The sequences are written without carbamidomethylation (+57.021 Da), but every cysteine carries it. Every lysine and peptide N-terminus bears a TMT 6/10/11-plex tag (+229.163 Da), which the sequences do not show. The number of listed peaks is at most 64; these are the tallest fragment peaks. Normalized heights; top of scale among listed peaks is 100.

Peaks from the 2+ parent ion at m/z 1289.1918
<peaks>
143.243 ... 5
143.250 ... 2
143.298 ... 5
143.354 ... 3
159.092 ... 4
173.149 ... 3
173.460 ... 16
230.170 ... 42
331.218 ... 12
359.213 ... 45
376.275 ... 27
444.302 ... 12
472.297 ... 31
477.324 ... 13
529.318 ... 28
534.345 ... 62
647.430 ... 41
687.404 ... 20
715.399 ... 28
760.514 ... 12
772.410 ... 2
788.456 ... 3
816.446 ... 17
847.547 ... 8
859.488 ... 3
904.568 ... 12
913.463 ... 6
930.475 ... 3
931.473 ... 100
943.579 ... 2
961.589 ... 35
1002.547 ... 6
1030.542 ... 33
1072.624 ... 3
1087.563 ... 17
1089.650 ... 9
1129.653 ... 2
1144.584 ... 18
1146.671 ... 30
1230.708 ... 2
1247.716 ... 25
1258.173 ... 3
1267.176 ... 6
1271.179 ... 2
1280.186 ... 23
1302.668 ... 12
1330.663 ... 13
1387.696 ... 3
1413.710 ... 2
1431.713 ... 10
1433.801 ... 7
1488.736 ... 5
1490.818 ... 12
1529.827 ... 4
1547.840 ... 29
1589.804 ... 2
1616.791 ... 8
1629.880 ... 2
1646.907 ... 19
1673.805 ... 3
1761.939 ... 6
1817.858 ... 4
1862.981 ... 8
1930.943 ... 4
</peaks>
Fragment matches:
y1 +K: 376.275
y2 +T: 477.324
y3 +G: 534.345
y4 +L: 647.430
y5 +I: 760.514
y6 +S: 847.547
y7 +G: 904.568
y8 +G: 961.589
y9 +Q: 1089.650
y10 +G: 1146.671
y11 +T: 1247.716
y12 +W: 1433.801
y13 +G: 1490.818
y14 +G: 1547.840
y15 +V: 1646.907
y16 +D: 1761.939
y17 +T: 1862.981
b1 +E: 359.213
b2 +I: 472.297
b3 +G: 529.318
b4 +W: 715.399
b5 +T: 816.446
b6 +D: 931.473
b7 +V: 1030.542
b8 +G: 1087.563
b9 +G: 1144.584
b10 +W: 1330.663
b11 +T: 1431.713
b12 +G: 1488.736
b13 +Q: 1616.791
b14 +G: 1673.805
b16 +GS: 1817.858
b17 +I: 1930.943
y8-H2O: 943.579
y9-NH3: 1072.624
y14-H2O: 1529.827
y15-NH3: 1629.880
b6-H2O: 913.463
b11-H2O: 1413.710
a1: 331.218
a2: 444.302
a4: 687.404
a5: 788.456
a7: 1002.547
a10: 1302.668
parent-H2O^2: 1280.186
Imm-W: 159.092
cleaved tag: 230.170
Best match: EIGWTDVGGWTGQGGSILGTK (high, 99%)
Modifications: only the fixed ones; Formula: C110[13C]8H183N27[15N]2O35; Calculated mass: 2576.3640 Da; Precursor error: +1.9 ppm; Bond coverage: 20 of 20; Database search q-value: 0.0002; Residues whose order the peaks leave open: none

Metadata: Source organism: Homo sapiens. Sample details: material: sperm from semen; clinical group: normal. Proteins were proteolysed with trypsin. Acquisition details: instrument Orbitrap Fusion, fragmentation HCD.